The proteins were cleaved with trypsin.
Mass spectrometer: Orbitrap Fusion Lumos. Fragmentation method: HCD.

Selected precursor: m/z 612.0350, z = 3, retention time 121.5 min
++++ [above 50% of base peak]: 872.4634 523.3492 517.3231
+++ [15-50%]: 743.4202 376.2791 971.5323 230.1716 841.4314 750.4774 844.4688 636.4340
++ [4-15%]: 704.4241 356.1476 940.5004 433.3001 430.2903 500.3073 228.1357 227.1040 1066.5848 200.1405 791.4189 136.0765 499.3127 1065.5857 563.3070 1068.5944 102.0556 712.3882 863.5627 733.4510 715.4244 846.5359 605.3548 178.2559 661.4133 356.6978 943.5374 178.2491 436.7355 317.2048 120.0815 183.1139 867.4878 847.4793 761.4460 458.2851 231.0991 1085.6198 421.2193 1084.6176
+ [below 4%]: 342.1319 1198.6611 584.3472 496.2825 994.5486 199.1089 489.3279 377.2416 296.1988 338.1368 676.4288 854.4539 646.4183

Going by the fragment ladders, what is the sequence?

Precursor m/z 612.0350 at 3+ works out to 1833.083 Da neutral mass.

y ladder, read from the C-terminal end, beginning with water plus a proton (19.018):
y1 376.2791: +357.2613 = K(+229.16)
y2 523.3492: +147.0701 = F
y3 636.4340: +113.0848 = L/I
y4 750.4774: +114.0434 = N
y5 863.5627: +113.0853 = L/I
Remainder from the last y ion to MH+: 970.53 = a stretch that the mass alone does not identify

b fragments, read from the N-terminus, starting with one proton (1.007):
b1 317.2048: +316.1975 = S with the terminal +229.16
b2 430.2903: +113.0855 = L/I
b3 517.3231: +87.0328 = S
b5 743.4202: +226.0971 = a mass that would fit E + P
b6 872.4634: +129.0432 = E
b7 971.5323: +99.0689 = V
b8 1084.6176: +113.0853 = L/I
b9 1198.6611: +114.0435 = N
Last b ion to whole peptide (MH+, less water): 617.42 = a stretch that the mass alone does not identify

Putting the steps together: [+229.1629]-SLS<gap 226.0971>EVLNLFK[+229.1629]. This is not a full sequence. I and L are not distinguished.

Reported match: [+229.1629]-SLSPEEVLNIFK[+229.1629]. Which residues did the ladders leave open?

Gap 226.0971 -> PE (226.095)
The peptide's calculated mass is 1833.065 Da.

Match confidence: confident
Matched peaks: imm. E 102.0556, imm. F 120.0815, PE-CO internal 199.1089, LN-CO internal 200.1405, PE internal 227.1040, LN internal 228.1357, whole tag 230.1716, b1 317.2048, PEE-H2O internal 338.1368, PEE internal 356.1476, y1 376.2791, b2 430.2903, a3 489.3279, b3-H2O 499.3127, b3 517.3231, y2 523.3492, y3 636.4340, a5 715.4244, y4-NH3 733.4510, b5 743.4202, y4 750.4774, a6 844.4688, y5-NH3 846.5359, b6-H2O 854.4539, y5 863.5627, b6 872.4634, a7 943.5374, b7 971.5323, b8 1084.6176, b8 isotope 1085.6198, b9 1198.6611